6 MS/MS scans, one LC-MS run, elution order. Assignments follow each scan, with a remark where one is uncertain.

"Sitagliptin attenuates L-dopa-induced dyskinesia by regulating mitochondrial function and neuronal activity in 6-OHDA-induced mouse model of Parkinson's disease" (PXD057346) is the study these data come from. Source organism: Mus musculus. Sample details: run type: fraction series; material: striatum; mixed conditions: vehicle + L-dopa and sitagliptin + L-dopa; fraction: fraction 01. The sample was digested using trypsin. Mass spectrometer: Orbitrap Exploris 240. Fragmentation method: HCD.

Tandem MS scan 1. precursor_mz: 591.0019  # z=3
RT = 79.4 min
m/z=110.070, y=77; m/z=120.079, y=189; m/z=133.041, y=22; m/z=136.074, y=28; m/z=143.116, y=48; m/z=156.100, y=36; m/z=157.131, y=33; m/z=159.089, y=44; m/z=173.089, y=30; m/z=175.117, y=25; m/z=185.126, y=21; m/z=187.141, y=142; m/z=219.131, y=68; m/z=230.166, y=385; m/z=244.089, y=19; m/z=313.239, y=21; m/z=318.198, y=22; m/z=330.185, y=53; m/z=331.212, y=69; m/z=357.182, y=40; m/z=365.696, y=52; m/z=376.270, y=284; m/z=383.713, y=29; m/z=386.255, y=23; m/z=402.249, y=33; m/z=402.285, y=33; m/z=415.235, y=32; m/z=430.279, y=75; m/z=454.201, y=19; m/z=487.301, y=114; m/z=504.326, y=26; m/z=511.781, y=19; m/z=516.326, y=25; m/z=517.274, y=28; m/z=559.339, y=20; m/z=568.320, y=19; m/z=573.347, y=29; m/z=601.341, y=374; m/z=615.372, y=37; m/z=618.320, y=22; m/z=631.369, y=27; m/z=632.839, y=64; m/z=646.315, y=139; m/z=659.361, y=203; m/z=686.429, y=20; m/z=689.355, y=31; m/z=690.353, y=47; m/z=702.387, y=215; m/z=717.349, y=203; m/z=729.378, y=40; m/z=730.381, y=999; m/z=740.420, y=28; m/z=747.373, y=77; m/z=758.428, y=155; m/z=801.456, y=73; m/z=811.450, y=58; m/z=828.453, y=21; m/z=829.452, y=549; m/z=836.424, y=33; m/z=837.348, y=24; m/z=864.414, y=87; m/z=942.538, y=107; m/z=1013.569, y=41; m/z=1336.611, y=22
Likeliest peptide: (tmt)-TVGNEVIAVD(-h2o)WK(tmt)
ID confidence: 90%
Modifications: a TMT 6/10/11-plex tag on the N-terminus, dehydration on D10 and a TMT 6/10/11-plex tag on K12
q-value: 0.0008
Source protein: Isoform 2 of Protein FAM131B (Fam131b, Q3TY60-2)
Taxon: Mus musculus
Neutral mass: 1769.984 Da
Residues whose order the peaks leave open: D10-W11
Matched peaks:
m/z=110.070, y=77, ann=?; m/z=120.079, y=189, ann=?; m/z=133.041, y=22, ann=?; m/z=136.074, y=28, ann=?; m/z=143.116, y=48, ann=?; m/z=156.100, y=36, ann=?; m/z=157.131, y=33, ann=int. IA-CO; m/z=159.089, y=44, ann=imm W; m/z=173.089, y=30, ann=?; m/z=175.117, y=25, ann=?; m/z=185.126, y=21, ann=int. IA; m/z=187.141, y=142, ann=?; m/z=219.131, y=68, ann=?; m/z=230.166, y=385, ann=tag ion; m/z=244.089, y=19, ann=int. NE; m/z=313.239, y=21, ann=?; m/z=318.198, y=22, ann=?; m/z=330.185, y=53, ann=y3^2; m/z=331.212, y=69, ann=b1; m/z=357.182, y=40, ann=?; m/z=365.696, y=52, ann=?; m/z=376.270, y=284, ann=y1; m/z=383.713, y=29, ann=?; m/z=386.255, y=23, ann=?; m/z=402.249, y=33, ann=?; m/z=402.285, y=33, ann=a2; m/z=415.235, y=32, ann=y5^2; m/z=430.279, y=75, ann=b2; m/z=454.201, y=19, ann=int. AVD(-h2o)W; m/z=487.301, y=114, ann=b3; m/z=504.326, y=26, ann=?; m/z=511.781, y=19, ann=?; m/z=516.326, y=25, ann=?; m/z=517.274, y=28, ann=?; m/z=559.339, y=20, ann=?; m/z=568.320, y=19, ann=?; m/z=573.347, y=29, ann=a4; m/z=601.341, y=374, ann=b4; m/z=615.372, y=37, ann=?; m/z=618.320, y=22, ann=?; m/z=631.369, y=27, ann=?; m/z=632.839, y=64, ann=?; m/z=646.315, y=139, ann=?; m/z=659.361, y=203, ann=y3; m/z=686.429, y=20, ann=?; m/z=689.355, y=31, ann=?; m/z=690.353, y=47, ann=?; m/z=702.387, y=215, ann=a5; m/z=717.349, y=203, ann=?; m/z=729.378, y=40, ann=?; m/z=730.381, y=999, ann=b5; m/z=740.420, y=28, ann=y4-H2O; m/z=747.373, y=77, ann=?; m/z=758.428, y=155, ann=y4; m/z=801.456, y=73, ann=a6; m/z=811.450, y=58, ann=?; m/z=828.453, y=21, ann=?; m/z=829.452, y=549, ann=b6; m/z=836.424, y=33, ann=?; m/z=837.348, y=24, ann=?; m/z=864.414, y=87, ann=?; m/z=942.538, y=107, ann=b7; m/z=1013.569, y=41, ann=b8; m/z=1336.611, y=22, ann=?

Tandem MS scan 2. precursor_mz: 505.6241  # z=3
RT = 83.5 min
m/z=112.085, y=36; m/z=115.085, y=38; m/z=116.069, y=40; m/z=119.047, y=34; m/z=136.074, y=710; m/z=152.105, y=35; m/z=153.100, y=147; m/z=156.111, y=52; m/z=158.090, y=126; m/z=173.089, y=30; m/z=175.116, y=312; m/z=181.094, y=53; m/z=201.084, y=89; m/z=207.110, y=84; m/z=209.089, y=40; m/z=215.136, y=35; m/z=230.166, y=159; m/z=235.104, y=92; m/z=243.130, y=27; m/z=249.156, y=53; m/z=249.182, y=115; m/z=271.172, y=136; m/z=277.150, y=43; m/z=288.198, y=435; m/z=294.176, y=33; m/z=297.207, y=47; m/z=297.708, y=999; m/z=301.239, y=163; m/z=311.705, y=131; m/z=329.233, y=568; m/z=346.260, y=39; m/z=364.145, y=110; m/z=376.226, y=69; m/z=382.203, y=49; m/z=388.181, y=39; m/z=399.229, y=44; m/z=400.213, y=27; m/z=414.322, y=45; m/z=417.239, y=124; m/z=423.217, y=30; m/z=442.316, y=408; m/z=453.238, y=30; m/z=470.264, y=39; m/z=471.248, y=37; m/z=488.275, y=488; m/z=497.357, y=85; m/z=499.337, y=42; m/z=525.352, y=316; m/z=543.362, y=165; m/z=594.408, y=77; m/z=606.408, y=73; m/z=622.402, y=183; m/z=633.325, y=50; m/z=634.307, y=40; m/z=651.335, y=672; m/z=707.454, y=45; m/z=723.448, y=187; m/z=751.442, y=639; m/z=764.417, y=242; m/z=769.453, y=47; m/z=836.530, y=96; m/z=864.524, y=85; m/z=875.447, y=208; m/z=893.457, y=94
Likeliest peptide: (tmt)-VLT(-h2o)PELYAELR
ID confidence: 70%
Alternatives: (tmt)-VLTPE(-h2o)LYAELR 5%; anything else 25%
Neutral mass: 1513.850 Da
Matched peaks (best match):
m/z=112.085, y=36, ann=imm R-NH3; m/z=115.085, y=38, ann=?; m/z=116.069, y=40, ann=?; m/z=119.047, y=34, ann=?; m/z=136.074, y=710, ann=imm Y; m/z=152.105, y=35, ann=?; m/z=153.100, y=147, ann=int. T(-h2o)P-CO; m/z=156.111, y=52, ann=?; m/z=158.090, y=126, ann=y1-NH3; m/z=173.089, y=30, ann=int. AE-CO; m/z=175.116, y=312, ann=y1; m/z=181.094, y=53, ann=int. T(-h2o)P; m/z=201.084, y=89, ann=int. AE; m/z=207.110, y=84, ann=int. YA-CO; m/z=209.089, y=40, ann=?; m/z=215.136, y=35, ann=int. EL-CO; m/z=230.166, y=159, ann=tag ion; m/z=235.104, y=92, ann=int. YA; m/z=243.130, y=27, ann=int. EL; m/z=249.156, y=53, ann=int. LY-CO; m/z=249.182, y=115, ann=?; m/z=271.172, y=136, ann=y2-NH3; m/z=277.150, y=43, ann=int. LY; m/z=288.198, y=435, ann=y2; m/z=294.176, y=33, ann=int. LT(-h2o)P; m/z=297.207, y=47, ann=?; m/z=297.708, y=999, ann=?; m/z=301.239, y=163, ann=a1; m/z=311.705, y=131, ann=?; m/z=329.233, y=568, ann=b1; m/z=346.260, y=39, ann=?; m/z=364.145, y=110, ann=int. YAE; m/z=376.226, y=69, ann=?; m/z=382.203, y=49, ann=?; m/z=388.181, y=39, ann=?; m/z=399.229, y=44, ann=y3-H2O; m/z=400.213, y=27, ann=y3-NH3; m/z=414.322, y=45, ann=a2; m/z=417.239, y=124, ann=y3; m/z=423.217, y=30, ann=int. LT(-h2o)PE; m/z=442.316, y=408, ann=b2; m/z=453.238, y=30, ann=?; m/z=470.264, y=39, ann=y4-H2O; m/z=471.248, y=37, ann=y4-NH3; m/z=488.275, y=488, ann=y4; m/z=497.357, y=85, ann=a3; m/z=499.337, y=42, ann=?; m/z=525.352, y=316, ann=b3; m/z=543.362, y=165, ann=?; m/z=594.408, y=77, ann=a4; m/z=606.408, y=73, ann=?; m/z=622.402, y=183, ann=b4; m/z=633.325, y=50, ann=y5-H2O; m/z=634.307, y=40, ann=y5-NH3; m/z=651.335, y=672, ann=y5; m/z=707.454, y=45, ann=?; m/z=723.448, y=187, ann=a5; m/z=751.442, y=639, ann=b5; m/z=764.417, y=242, ann=y6; m/z=769.453, y=47, ann=?; m/z=836.530, y=96, ann=a6; m/z=864.524, y=85, ann=b6; m/z=875.447, y=208, ann=y7-H2O; m/z=893.457, y=94, ann=y7

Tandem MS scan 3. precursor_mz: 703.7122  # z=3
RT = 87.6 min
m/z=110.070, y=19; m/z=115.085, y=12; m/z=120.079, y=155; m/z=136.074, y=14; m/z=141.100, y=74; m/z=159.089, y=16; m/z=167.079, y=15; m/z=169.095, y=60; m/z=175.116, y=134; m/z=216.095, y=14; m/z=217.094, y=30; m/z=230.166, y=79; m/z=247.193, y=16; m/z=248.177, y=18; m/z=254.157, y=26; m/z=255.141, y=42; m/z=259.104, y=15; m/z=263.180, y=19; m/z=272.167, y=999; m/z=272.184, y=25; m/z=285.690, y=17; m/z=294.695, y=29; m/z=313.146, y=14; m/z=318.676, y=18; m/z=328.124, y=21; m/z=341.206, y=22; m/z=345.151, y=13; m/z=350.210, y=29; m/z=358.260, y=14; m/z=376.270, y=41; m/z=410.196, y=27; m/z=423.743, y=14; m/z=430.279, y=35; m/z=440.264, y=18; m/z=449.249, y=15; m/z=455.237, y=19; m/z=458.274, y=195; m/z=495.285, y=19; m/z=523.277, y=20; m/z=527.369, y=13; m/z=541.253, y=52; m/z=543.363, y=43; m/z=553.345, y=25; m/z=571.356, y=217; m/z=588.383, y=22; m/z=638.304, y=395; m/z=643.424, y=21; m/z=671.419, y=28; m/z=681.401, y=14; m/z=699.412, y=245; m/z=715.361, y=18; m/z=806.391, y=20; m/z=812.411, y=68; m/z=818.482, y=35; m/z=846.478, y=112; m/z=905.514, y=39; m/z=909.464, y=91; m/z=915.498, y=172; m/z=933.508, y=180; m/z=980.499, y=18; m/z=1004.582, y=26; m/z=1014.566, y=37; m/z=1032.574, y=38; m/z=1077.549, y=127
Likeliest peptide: (tmt)-K(succ)IQFSVPAPPSQLDPR
ID confidence: 90%
Modifications: a TMT 6/10/11-plex tag on the N-terminus and succinylation on K1
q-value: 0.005
Source protein: Protein phosphatase 1 regulatory subunit 1B (Ppp1r1b, Q60829)
Taxon: Mus musculus
Neutral mass: 2108.115 Da
Residues whose order the peaks leave open: S11-D14
Matched peaks:
m/z=110.070, y=19, ann=?; m/z=115.085, y=12, ann=?; m/z=120.079, y=155, ann=imm F; m/z=136.074, y=14, ann=?; m/z=141.100, y=74, ann=int. PA-CO; m/z=159.089, y=16, ann=?; m/z=167.079, y=15, ann=?; m/z=169.095, y=60, ann=int. PA; m/z=175.116, y=134, ann=y1; m/z=216.095, y=14, ann=int. SQ; m/z=217.094, y=30, ann=?; m/z=230.166, y=79, ann=tag ion; m/z=247.193, y=16, ann=?; m/z=248.177, y=18, ann=?; m/z=254.157, y=26, ann=y2-H2O; m/z=255.141, y=42, ann=y2-NH3; m/z=259.104, y=15, ann=?; m/z=263.180, y=19, ann=?; m/z=272.167, y=999, ann=y2; m/z=272.184, y=25, ann=?; m/z=285.690, y=17, ann=?; m/z=294.695, y=29, ann=?; m/z=313.146, y=14, ann=int. PSQ; m/z=318.676, y=18, ann=?; m/z=328.124, y=21, ann=?; m/z=341.206, y=22, ann=b3-H2O^2; m/z=345.151, y=13, ann=?; m/z=350.210, y=29, ann=b3^2; m/z=358.260, y=14, ann=?; m/z=376.270, y=41, ann=?; m/z=410.196, y=27, ann=int. PPSQ; m/z=423.743, y=14, ann=b4^2; m/z=430.279, y=35, ann=a1; m/z=440.264, y=18, ann=?; m/z=449.249, y=15, ann=?; m/z=455.237, y=19, ann=y8^2; m/z=458.274, y=195, ann=b1; m/z=495.285, y=19, ann=?; m/z=523.277, y=20, ann=int. PPSQL; m/z=527.369, y=13, ann=?; m/z=541.253, y=52, ann=int. PSQLD; m/z=543.363, y=43, ann=a2; m/z=553.345, y=25, ann=b2-H2O; m/z=571.356, y=217, ann=b2; m/z=588.383, y=22, ann=?; m/z=638.304, y=395, ann=int. PPSQLD; m/z=643.424, y=21, ann=?; m/z=671.419, y=28, ann=a3; m/z=681.401, y=14, ann=b3-H2O; m/z=699.412, y=245, ann=b3; m/z=715.361, y=18, ann=y6; m/z=806.391, y=20, ann=?; m/z=812.411, y=68, ann=y7; m/z=818.482, y=35, ann=a4; m/z=846.478, y=112, ann=b4; m/z=905.514, y=39, ann=a5; m/z=909.464, y=91, ann=y8; m/z=915.498, y=172, ann=b5-H2O; m/z=933.508, y=180, ann=b5; m/z=980.499, y=18, ann=y9; m/z=1004.582, y=26, ann=a6; m/z=1014.566, y=37, ann=b6-H2O; m/z=1032.574, y=38, ann=b6; m/z=1077.549, y=127, ann=y10

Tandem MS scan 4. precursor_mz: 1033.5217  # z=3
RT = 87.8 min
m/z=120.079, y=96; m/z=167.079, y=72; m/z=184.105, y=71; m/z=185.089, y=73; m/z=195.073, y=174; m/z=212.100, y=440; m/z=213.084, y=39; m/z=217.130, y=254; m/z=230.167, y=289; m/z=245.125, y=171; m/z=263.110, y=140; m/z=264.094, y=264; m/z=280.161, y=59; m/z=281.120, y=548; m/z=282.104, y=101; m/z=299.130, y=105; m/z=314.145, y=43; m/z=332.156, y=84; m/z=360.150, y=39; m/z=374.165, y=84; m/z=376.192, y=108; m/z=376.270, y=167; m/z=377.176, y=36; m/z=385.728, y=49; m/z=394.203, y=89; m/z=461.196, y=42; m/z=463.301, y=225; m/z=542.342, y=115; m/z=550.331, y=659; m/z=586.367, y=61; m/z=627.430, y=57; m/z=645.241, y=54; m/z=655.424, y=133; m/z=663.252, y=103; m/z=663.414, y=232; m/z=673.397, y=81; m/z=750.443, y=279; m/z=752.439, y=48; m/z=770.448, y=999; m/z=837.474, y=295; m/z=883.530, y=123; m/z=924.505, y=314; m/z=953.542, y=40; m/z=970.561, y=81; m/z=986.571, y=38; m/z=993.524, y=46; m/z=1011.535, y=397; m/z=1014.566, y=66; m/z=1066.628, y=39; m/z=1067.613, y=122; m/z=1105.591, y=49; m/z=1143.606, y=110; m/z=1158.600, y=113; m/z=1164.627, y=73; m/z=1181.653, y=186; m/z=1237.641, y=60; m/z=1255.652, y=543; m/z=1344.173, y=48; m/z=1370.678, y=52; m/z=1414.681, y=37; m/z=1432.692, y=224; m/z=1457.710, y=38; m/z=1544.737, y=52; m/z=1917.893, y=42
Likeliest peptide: NPSLPSK(tmt)LDPFESSDPFSSSSISSK(tmt)
ID confidence: 99%
Modifications: a TMT 6/10/11-plex tag on K7 and a TMT 6/10/11-plex tag on K25
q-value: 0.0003
Source protein: Epidermal growth factor receptor substrate 15-like 1 (Eps15l1, Q60902)
Taxon: Mus musculus
Neutral mass: 3097.543 Da
Residues whose order the peaks leave open: N1-P2, P5-K7, P10-E12
Matched peaks:
m/z=120.079, y=96, ann=imm F; m/z=167.079, y=72, ann=int. PS-H2O; m/z=184.105, y=71, ann=a2; m/z=185.089, y=73, ann=int. PS; m/z=195.073, y=174, ann=b2-NH3; m/z=212.100, y=440, ann=b2; m/z=213.084, y=39, ann=int. DP; m/z=217.130, y=254, ann=int. PF-CO; m/z=230.167, y=289, ann=tag ion; m/z=245.125, y=171, ann=int. PF; m/z=263.110, y=140, ann=?; m/z=264.094, y=264, ann=?; m/z=280.161, y=59, ann=?; m/z=281.120, y=548, ann=b3-H2O; m/z=282.104, y=101, ann=b3-NH3; m/z=299.130, y=105, ann=b3; m/z=314.145, y=43, ann=int. PFS-H2O; m/z=332.156, y=84, ann=int. PFS; m/z=360.150, y=39, ann=int. DPF; m/z=374.165, y=84, ann=int. PFE; m/z=376.192, y=108, ann=?; m/z=376.270, y=167, ann=y1; m/z=377.176, y=36, ann=?; m/z=385.728, y=49, ann=?; m/z=394.203, y=89, ann=b4-H2O; m/z=461.196, y=42, ann=int. PFES; m/z=463.301, y=225, ann=y2; m/z=542.342, y=115, ann=int. PSK(tmt); m/z=550.331, y=659, ann=y3; m/z=586.367, y=61, ann=int. K(tmt)LD; m/z=627.430, y=57, ann=?; m/z=645.241, y=54, ann=?; m/z=655.424, y=133, ann=int. LPSK(tmt); m/z=663.252, y=103, ann=int. PFESSD; m/z=663.414, y=232, ann=y4; m/z=673.397, y=81, ann=int. SK(tmt)LD; m/z=750.443, y=279, ann=y5; m/z=752.439, y=48, ann=?; m/z=770.448, y=999, ann=int. PSK(tmt)LD; m/z=837.474, y=295, ann=y6; m/z=883.530, y=123, ann=?; m/z=924.505, y=314, ann=y7; m/z=953.542, y=40, ann=b7; m/z=970.561, y=81, ann=?; m/z=986.571, y=38, ann=?; m/z=993.524, y=46, ann=y8-H2O; m/z=1011.535, y=397, ann=y8; m/z=1014.566, y=66, ann=?; m/z=1066.628, y=39, ann=b8; m/z=1067.613, y=122, ann=?; m/z=1105.591, y=49, ann=?; m/z=1143.606, y=110, ann=?; m/z=1158.600, y=113, ann=y9; m/z=1164.627, y=73, ann=b9-NH3; m/z=1181.653, y=186, ann=b9; m/z=1237.641, y=60, ann=y10-H2O; m/z=1255.652, y=543, ann=y10; m/z=1344.173, y=48, ann=y21^2; m/z=1370.678, y=52, ann=y11; m/z=1414.681, y=37, ann=?; m/z=1432.692, y=224, ann=?; m/z=1457.710, y=38, ann=y12; m/z=1544.737, y=52, ann=y13; m/z=1917.893, y=42, ann=y16

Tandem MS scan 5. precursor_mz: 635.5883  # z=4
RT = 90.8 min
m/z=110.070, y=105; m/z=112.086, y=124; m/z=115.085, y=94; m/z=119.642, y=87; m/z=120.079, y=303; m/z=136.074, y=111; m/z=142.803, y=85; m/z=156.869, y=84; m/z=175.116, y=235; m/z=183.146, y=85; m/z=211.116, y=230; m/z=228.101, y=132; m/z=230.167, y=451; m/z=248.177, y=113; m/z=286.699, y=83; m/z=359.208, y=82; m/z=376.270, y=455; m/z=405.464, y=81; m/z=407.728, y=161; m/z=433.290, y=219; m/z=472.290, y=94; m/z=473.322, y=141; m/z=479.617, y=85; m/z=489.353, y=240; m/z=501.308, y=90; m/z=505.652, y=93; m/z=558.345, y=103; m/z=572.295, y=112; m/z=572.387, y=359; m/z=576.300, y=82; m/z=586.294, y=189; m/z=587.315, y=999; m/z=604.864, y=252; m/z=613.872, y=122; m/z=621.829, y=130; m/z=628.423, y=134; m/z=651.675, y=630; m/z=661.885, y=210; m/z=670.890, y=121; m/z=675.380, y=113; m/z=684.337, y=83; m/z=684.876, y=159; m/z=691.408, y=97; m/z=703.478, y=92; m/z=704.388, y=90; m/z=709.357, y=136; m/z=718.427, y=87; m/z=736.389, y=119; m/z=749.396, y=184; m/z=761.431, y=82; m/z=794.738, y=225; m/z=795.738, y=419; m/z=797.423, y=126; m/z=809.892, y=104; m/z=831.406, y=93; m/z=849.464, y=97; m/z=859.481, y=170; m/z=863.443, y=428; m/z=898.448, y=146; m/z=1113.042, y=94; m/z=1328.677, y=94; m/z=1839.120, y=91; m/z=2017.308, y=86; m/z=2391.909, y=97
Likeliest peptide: (tmt)-ELN(deam)ARPMEVFMC(cam)SVLK(tmt)R
ID confidence: 99%
Modifications: a TMT 6/10/11-plex tag on the N-terminus, deamidation on N3, carbamidomethylation on C12 and a TMT 6/10/11-plex tag on K16
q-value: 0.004
Source protein: Small COPII coat GTPase SAR1A (Sar1a, P36536)
Taxon: Mus musculus
Neutral mass: 2538.324 Da
Residues whose order the peaks leave open: A4-R5, P6-M7, V9-F10, M11-K16
Matched peaks:
m/z=110.070, y=105, ann=?; m/z=112.086, y=124, ann=imm R-NH3; m/z=115.085, y=94, ann=?; m/z=119.642, y=87, ann=?; m/z=120.079, y=303, ann=imm F; m/z=136.074, y=111, ann=?; m/z=142.803, y=85, ann=?; m/z=156.869, y=84, ann=?; m/z=175.116, y=235, ann=y1; m/z=183.146, y=85, ann=?; m/z=211.116, y=230, ann=?; m/z=228.101, y=132, ann=?; m/z=230.167, y=451, ann=tag ion; m/z=248.177, y=113, ann=?; m/z=286.699, y=83, ann=?; m/z=359.208, y=82, ann=b1; m/z=376.270, y=455, ann=?; m/z=405.464, y=81, ann=?; m/z=407.728, y=161, ann=b5^2; m/z=433.290, y=219, ann=?; m/z=472.290, y=94, ann=b2; m/z=473.322, y=141, ann=?; m/z=479.617, y=85, ann=?; m/z=489.353, y=240, ann=?; m/z=501.308, y=90, ann=?; m/z=505.652, y=93, ann=?; m/z=558.345, y=103, ann=?; m/z=572.295, y=112, ann=?; m/z=572.387, y=359, ann=?; m/z=576.300, y=82, ann=?; m/z=586.294, y=189, ann=b8^2; m/z=587.315, y=999, ann=b3; m/z=604.864, y=252, ann=?; m/z=613.872, y=122, ann=?; m/z=621.829, y=130, ann=?; m/z=628.423, y=134, ann=y3-NH3; m/z=651.675, y=630, ann=y14^3; m/z=661.885, y=210, ann=?; m/z=670.890, y=121, ann=?; m/z=675.380, y=113, ann=?; m/z=684.337, y=83, ann=?; m/z=684.876, y=159, ann=y9^2; m/z=691.408, y=97, ann=?; m/z=703.478, y=92, ann=?; m/z=704.388, y=90, ann=?; m/z=709.357, y=136, ann=b10^2; m/z=718.427, y=87, ann=?; m/z=736.389, y=119, ann=?; m/z=749.396, y=184, ann=y10^2; m/z=761.431, y=82, ann=?; m/z=794.738, y=225, ann=?; m/z=795.738, y=419, ann=?; m/z=797.423, y=126, ann=b5-NH3; m/z=809.892, y=104, ann=?; m/z=831.406, y=93, ann=?; m/z=849.464, y=97, ann=?; m/z=859.481, y=170, ann=?; m/z=863.443, y=428, ann=y12^2; m/z=898.448, y=146, ann=?; m/z=1113.042, y=94, ann=?; m/z=1328.677, y=94, ann=?; m/z=1839.120, y=91, ann=?; m/z=2017.308, y=86, ann=?; m/z=2391.909, y=97, ann=?

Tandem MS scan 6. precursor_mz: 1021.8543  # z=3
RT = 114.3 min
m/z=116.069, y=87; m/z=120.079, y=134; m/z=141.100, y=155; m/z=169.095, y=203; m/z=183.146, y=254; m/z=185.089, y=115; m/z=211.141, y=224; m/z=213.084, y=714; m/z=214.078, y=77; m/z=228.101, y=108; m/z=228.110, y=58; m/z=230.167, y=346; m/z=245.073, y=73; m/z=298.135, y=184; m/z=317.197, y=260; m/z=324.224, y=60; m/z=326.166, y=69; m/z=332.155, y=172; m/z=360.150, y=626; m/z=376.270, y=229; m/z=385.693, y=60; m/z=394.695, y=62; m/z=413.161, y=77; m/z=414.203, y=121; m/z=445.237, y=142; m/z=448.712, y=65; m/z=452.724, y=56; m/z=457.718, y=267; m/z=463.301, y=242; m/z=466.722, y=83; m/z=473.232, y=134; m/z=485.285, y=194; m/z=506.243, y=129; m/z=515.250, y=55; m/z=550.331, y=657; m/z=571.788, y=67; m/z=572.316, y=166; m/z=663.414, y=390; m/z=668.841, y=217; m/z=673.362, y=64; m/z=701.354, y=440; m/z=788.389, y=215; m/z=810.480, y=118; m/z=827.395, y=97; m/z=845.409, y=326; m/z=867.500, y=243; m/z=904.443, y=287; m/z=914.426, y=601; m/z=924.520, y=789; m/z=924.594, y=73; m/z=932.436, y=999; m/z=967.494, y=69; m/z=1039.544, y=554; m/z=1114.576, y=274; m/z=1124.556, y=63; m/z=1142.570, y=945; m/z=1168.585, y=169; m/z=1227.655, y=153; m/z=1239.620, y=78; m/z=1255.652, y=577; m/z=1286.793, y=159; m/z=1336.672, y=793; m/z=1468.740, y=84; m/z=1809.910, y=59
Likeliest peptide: (tmt)-SPASESGSPLLPDFLPAEN(deam)GGFLSSK(tmt)
ID confidence: 99%
Modifications: a TMT 6/10/11-plex tag on the N-terminus, deamidation on N19 and a TMT 6/10/11-plex tag on K26
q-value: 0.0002
Source protein: Bridge-like lipid transfer protein family member 3B (Bltp3b, A2RSJ4)
Taxon: Mus musculus
Neutral mass: 3062.541 Da
Residues whose order the peaks leave open: P2-A3, P9-L10, P12-L15
Matched peaks:
m/z=116.069, y=87, ann=?; m/z=120.079, y=134, ann=imm F; m/z=141.100, y=155, ann=int. PA-CO; m/z=169.095, y=203, ann=int. PA; m/z=183.146, y=254, ann=int. PL-CO; m/z=185.089, y=115, ann=int. SP; m/z=211.141, y=224, ann=int. PL; m/z=213.084, y=714, ann=int. PD; m/z=214.078, y=77, ann=?; m/z=228.101, y=108, ann=?; m/z=228.110, y=58, ann=?; m/z=230.167, y=346, ann=tag ion; m/z=245.073, y=73, ann=int. EN(deam); m/z=298.135, y=184, ann=int. PAE; m/z=317.197, y=260, ann=b1; m/z=324.224, y=60, ann=int. PLL; m/z=326.166, y=69, ann=int. LPD; m/z=332.155, y=172, ann=?; m/z=360.150, y=626, ann=int. PDF; m/z=376.270, y=229, ann=y1; m/z=385.693, y=60, ann=?; m/z=394.695, y=62, ann=?; m/z=413.161, y=77, ann=int. PAEN(deam); m/z=414.203, y=121, ann=?; m/z=445.237, y=142, ann=?; m/z=448.712, y=65, ann=?; m/z=452.724, y=56, ann=?; m/z=457.718, y=267, ann=?; m/z=463.301, y=242, ann=y2; m/z=466.722, y=83, ann=?; m/z=473.232, y=134, ann=int. LPDF; m/z=485.285, y=194, ann=b3; m/z=506.243, y=129, ann=?; m/z=515.250, y=55, ann=?; m/z=550.331, y=657, ann=y3; m/z=571.788, y=67, ann=?; m/z=572.316, y=166, ann=b4; m/z=663.414, y=390, ann=y4; m/z=668.841, y=217, ann=y11^2; m/z=673.362, y=64, ann=a5; m/z=701.354, y=440, ann=b5; m/z=788.389, y=215, ann=b6; m/z=810.480, y=118, ann=y5; m/z=827.395, y=97, ann=b7-H2O; m/z=845.409, y=326, ann=b7; m/z=867.500, y=243, ann=y6; m/z=904.443, y=287, ann=a8; m/z=914.426, y=601, ann=b8-H2O; m/z=924.520, y=789, ann=y7; m/z=924.594, y=73, ann=?; m/z=932.436, y=999, ann=b8; m/z=967.494, y=69, ann=?; m/z=1039.544, y=554, ann=y8; m/z=1114.576, y=274, ann=a10; m/z=1124.556, y=63, ann=b10-H2O; m/z=1142.570, y=945, ann=b10; m/z=1168.585, y=169, ann=y9; m/z=1227.655, y=153, ann=a11; m/z=1239.620, y=78, ann=y10; m/z=1255.652, y=577, ann=b11; m/z=1286.793, y=159, ann=?; m/z=1336.672, y=793, ann=y11; m/z=1468.740, y=84, ann=?; m/z=1809.910, y=59, ann=?